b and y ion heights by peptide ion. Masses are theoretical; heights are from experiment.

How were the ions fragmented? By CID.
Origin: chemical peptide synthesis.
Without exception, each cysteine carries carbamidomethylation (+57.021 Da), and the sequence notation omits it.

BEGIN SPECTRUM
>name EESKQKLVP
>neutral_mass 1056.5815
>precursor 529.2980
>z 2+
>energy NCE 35
m/z | Abund | assignment
215.1390 | 1000 | y2
259.0925 | 500 | b2
328.2231 | 750 | y3
356.7394 | 250 | y6++
400.2554 | 2250 | y7++
456.3181 | 1750 | y4
464.7767 | 750 | y8++
471.7664 | 9502 | b8++
474.2195 | 250 | b4
584.3766 | 750 | y5
712.4716 | 750 | y6
730.3730 | 1000 | b6
799.5036 | 750 | y7
843.4570 | 1250 | b7
942.5255 | 10000 | b8
END SPECTRUM

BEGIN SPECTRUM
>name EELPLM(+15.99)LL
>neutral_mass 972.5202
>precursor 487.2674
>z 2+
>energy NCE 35
m/z | Abund | assignment
245.1860 | 6099 | y2
259.0925 | 700 | b2
372.1765 | 2500 | b3
392.2214 | 900 | y3
469.2293 | 5098 | b4
505.3054 | 600 | y4
582.3134 | 600 | b5
602.3582 | 7700 | y5
715.4423 | 500 | y6
729.3488 | 10000 | b6
842.4328 | 7798 | b7
844.4849 | 300 | y7
END SPECTRUM

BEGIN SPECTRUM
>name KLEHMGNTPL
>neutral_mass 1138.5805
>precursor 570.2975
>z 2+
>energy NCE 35
m/z | Abund | assignment
229.1547 | 6099 | y2
242.1863 | 100 | b2
330.2024 | 900 | y3
371.2289 | 600 | b3
456.2238 | 600 | b8++
501.2667 | 300 | y5
504.7502 | 1700 | b9++
506.2500 | 200 | y9++
508.2878 | 1500 | b4
632.3073 | 1100 | y6
639.3283 | 1500 | b5
696.3497 | 200 | b6
769.3661 | 1100 | y7
810.3927 | 1200 | b7
898.4088 | 500 | y8
911.4404 | 10000 | b8
1011.4928 | 1200 | y9
END SPECTRUM

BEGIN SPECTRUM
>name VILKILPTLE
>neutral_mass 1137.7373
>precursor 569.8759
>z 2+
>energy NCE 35
m/z | Abund | assignment
213.1598 | 200 | b2
261.1445 | 700 | y2
326.2438 | 100 | b3
407.2577 | 200 | y7++
439.8073 | 200 | b8++
454.3388 | 900 | b4
459.2449 | 10000 | y4
496.3493 | 1100 | b9++
680.5069 | 9199 | b6
685.4131 | 200 | y6
777.5597 | 300 | b7
813.5081 | 200 | y7
878.6074 | 900 | b8
926.5921 | 1700 | y8
991.6914 | 1200 | b9
END SPECTRUM

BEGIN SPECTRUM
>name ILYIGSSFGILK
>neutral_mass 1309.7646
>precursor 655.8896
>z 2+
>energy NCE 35
m/z | Abund | assignment
227.1754 | 2000 | b2
260.1969 | 500 | y2
332.7050 | 100 | y6++
373.2809 | 400 | y3
376.2211 | 200 | y7++
390.2387 | 3501 | b3
404.7318 | 300 | y8++
430.3024 | 1000 | y4
461.2738 | 200 | y9++
503.3228 | 2500 | b4
542.8055 | 5801 | y10++
560.3442 | 1500 | b5
577.3708 | 1899 | y5
599.3475 | 1700 | y11++
647.3763 | 8101 | b6
664.4028 | 1100 | y6
734.4083 | 500 | b7
751.4349 | 2400 | y7
808.4564 | 10000 | y8
881.4767 | 500 | b8
921.5404 | 3799 | y9
938.4982 | 600 | b9
1051.5823 | 1000 | b10
1084.6038 | 6499 | y10
1164.6664 | 500 | b11
1197.6877 | 200 | y11
END SPECTRUM

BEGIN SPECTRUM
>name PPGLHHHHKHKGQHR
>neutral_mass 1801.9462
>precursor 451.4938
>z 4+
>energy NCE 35
m/z | Abund | assignment
175.1190 | 300 | y1
305.1562 | 200 | b8+++
313.1801 | 400 | y5++
320.1717 | 200 | b6++
343.1934 | 300 | y8+++
381.7095 | 1000 | y6++
388.7012 | 1600 | b7++
434.5660 | 2300 | y10+++
436.2391 | 2400 | b11+++
440.2365 | 300 | y3
445.7570 | 300 | y7++
480.2523 | 300 | y11+++
497.2579 | 1300 | y4
497.9325 | 300 | b13+++
502.2773 | 700 | b5
514.2864 | 1200 | y8++
517.9470 | 200 | y12+++
521.2781 | 1000 | b9++
536.9542 | 1300 | y13+++
543.6188 | 1100 | b14+++
569.3051 | 10000 | y14+++
582.8159 | 900 | y9++
625.3528 | 300 | y5
639.3362 | 400 | b6
651.3454 | 200 | y10++
762.4118 | 200 | y6
776.3951 | 100 | b7
END SPECTRUM